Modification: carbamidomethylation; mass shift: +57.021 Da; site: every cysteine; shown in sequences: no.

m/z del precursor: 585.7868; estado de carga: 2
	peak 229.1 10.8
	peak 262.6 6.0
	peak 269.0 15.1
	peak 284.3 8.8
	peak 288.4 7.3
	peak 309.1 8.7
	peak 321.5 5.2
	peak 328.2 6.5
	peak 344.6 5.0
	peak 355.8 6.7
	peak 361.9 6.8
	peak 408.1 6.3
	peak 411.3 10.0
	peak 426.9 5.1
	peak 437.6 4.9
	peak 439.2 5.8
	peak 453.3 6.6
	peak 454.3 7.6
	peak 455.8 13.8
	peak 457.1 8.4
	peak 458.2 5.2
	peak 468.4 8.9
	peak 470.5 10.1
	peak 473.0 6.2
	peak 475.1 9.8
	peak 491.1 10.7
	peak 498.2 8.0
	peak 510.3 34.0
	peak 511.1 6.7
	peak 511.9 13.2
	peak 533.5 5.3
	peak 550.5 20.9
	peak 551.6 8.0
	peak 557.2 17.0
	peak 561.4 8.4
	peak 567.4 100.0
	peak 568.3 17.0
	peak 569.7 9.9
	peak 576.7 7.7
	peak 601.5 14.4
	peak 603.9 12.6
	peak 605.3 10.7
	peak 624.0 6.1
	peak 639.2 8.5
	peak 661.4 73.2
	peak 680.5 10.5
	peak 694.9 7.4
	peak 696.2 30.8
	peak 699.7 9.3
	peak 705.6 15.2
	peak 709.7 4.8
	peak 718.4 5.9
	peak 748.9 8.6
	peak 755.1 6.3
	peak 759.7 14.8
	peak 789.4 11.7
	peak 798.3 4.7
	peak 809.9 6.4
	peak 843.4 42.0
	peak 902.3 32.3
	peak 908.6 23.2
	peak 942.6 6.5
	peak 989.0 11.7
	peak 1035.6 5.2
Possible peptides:
- DIVFGEGALSY (99%)
Chemical formula: C54H79N11O18; Theoretical neutral mass: 1169.5605 Da; Bonds covered: 8 of 10; From protein: Iron-containing alcohol dehydrogenase (FXB42_01820, A0A5D0WWM4); Position in protein: 11-21; Taxon: Acetobacterium wieringae; Neutral mass: 1169.559 Da
Identified fragments: 229.1 (b2), 269.0 (y2), 328.2 (b3), 453.3 (y4), 475.1 (b4), 510.3 (y5), 639.2 (y6), 661.4 (b6), 696.2 (y7), 718.4 (b7), 789.4 (b8), 843.4 (y8), 902.3 (b9), 942.6 (y9)

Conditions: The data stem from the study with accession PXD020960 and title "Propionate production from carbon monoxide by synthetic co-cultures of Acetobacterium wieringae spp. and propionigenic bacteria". Species listed for the study: Acetobacterium wieringae and Anaerotignum neopropionicum DSM 3847. Sample conditions: strain: Acetobacterium wieringae strain JM + Anaerotignum neopropionicum DSM 3847; material: cell pellet; treatment: carbon monoxide with 20 mM acetate; medium: basal medium with 1 mM formate, 0.1 g/L yeast extract, 20 mM acetate, CO/N2/CO2 (50:30:20) headspace; time: day 4; extract: SDS lysate, in-gel trypsin digest; fraction: gel slice 2. The digestion used trypsin. Which instrument and fragmentation? LTQ Orbitrap and CID. Fragment tolerance: 0.5 m/z.